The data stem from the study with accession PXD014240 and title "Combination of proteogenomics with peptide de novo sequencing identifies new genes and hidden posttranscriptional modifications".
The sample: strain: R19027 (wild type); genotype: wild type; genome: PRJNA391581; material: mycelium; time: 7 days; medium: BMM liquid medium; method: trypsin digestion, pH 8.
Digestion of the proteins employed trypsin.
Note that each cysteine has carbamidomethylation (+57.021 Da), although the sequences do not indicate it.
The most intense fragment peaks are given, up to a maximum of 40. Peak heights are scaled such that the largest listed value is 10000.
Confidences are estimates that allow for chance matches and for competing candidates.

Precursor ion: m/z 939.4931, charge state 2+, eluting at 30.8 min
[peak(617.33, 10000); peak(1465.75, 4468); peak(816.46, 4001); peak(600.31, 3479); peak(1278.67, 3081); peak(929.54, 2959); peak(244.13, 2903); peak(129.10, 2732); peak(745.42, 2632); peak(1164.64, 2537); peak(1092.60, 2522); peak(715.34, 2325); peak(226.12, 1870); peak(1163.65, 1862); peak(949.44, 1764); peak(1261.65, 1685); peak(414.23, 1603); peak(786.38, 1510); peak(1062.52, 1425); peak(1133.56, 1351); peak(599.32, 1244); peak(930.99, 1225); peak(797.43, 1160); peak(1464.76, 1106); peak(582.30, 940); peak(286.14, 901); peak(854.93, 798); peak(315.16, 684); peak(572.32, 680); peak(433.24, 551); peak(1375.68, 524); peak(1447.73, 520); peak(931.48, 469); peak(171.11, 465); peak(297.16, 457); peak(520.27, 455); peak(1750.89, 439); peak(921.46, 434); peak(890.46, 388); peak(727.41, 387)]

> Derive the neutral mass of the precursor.
Neutral mass = 2 × (m/z − 1.00728) = 1876.972 Da.

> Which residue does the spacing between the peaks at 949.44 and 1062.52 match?
A difference of 113.08 is observed; it matches leucine or isoleucine (L/I), residue mass 113.08.

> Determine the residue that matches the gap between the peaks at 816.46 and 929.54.
The spacing of 113.08 matches leucine or isoleucine (L/I), whose residue mass is 113.08.

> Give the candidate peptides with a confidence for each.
{"VADKWDAYIAKPSGTQK": "99%"}

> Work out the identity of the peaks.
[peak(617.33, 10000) y6; peak(1465.75, 4468) unassigned; peak(816.46, 4001) y8; peak(600.31, 3479) b5; peak(1278.67, 3081) y12; peak(929.54, 2959) y9; peak(244.13, 2903) int. DK; peak(129.10, 2732) unassigned; peak(745.42, 2632) y7; peak(1164.64, 2537) unassigned; peak(1092.60, 2522) y10; peak(715.34, 2325) b6; peak(226.12, 1870) unassigned; peak(1163.65, 1862) y11; peak(949.44, 1764) b8; peak(1261.65, 1685) b11; peak(414.23, 1603) b4; peak(786.38, 1510) b7; peak(1062.52, 1425) b9; peak(1133.56, 1351) b10; peak(599.32, 1244) y6-18; peak(930.99, 1225) unassigned; peak(797.43, 1160) unassigned; peak(1464.76, 1106) unassigned; peak(582.30, 940) b5-18; peak(286.14, 901) b3; peak(854.93, 798) unassigned; peak(315.16, 684) int. ADK; peak(572.32, 680) a5; peak(433.24, 551) y4; peak(1375.68, 524) unassigned; peak(1447.73, 520) y13-17; peak(931.48, 469) unassigned; peak(171.11, 465) b2; peak(297.16, 457) unassigned; peak(520.27, 455) y5; peak(1750.89, 439) unassigned; peak(921.46, 434) unassigned; peak(890.46, 388) unassigned; peak(727.41, 387) y7-18]

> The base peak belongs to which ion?
m/z 617.33 represents y6, namely the last 6 residues (PSGTQK), charge 1+.

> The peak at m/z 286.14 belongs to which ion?
What appears at m/z 286.14 is b3, namely the first 3 residues (VAD), charge 1+.

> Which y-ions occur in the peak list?
y4, y5, y6, y7, y8, y9, y10, y11 and y12.

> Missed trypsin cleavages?
Missed cleavages: 1; C-terminal to K4.